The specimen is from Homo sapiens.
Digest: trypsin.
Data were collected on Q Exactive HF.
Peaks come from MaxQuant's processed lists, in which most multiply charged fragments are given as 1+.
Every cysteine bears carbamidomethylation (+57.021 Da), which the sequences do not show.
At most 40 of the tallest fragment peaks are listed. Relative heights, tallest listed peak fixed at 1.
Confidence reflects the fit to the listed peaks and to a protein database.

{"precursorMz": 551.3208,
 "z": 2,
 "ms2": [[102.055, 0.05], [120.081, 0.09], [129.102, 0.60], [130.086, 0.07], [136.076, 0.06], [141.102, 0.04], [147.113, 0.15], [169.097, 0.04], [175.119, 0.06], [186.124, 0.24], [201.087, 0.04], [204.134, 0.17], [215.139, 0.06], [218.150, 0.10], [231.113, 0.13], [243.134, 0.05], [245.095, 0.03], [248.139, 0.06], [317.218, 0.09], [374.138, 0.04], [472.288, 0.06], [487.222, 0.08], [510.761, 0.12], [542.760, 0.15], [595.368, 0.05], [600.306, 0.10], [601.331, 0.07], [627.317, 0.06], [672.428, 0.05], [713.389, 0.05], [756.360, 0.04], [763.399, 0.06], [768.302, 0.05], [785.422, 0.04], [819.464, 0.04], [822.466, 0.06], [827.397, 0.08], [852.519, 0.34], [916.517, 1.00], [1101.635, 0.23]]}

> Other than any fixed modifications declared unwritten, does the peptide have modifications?
Yes, as follows: oxidation on M4.

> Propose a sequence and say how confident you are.
* GKPM[Oxidation]ELIIGK, 0.99

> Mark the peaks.
immonium E at 102.055 | y1-H2O at 129.102 | y1-NH3 at 130.086 | y1 at 147.113 | b2-NH3 at 169.097 | b2 at 186.124 | y2 at 204.134 | y3 at 317.218 | PM[Oxidation]E internal at 374.138 | PM[Oxidation]EL internal at 487.222 | PM[Oxidation]ELI internal at 600.306 | y6 at 672.428 | PM[Oxidation]ELII internal at 713.389 | b7 at 785.422 | y7 at 819.464 | y8-CH4SO at 852.519 | y8 at 916.517 | prec at 1101.635

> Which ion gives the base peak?
Assignment for m/z 916.517: y8, i.e. the last 8 residues (PMELIIGK), charge 1+.

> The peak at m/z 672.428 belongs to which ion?
The annotation at m/z 672.428 is y6, which stands for the last 6 residues (ELIIGK), charge 1+.

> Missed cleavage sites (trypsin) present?
Count: 0.

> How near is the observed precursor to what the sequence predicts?
We calculate m/z 551.3205, so the error is +0.6 ppm.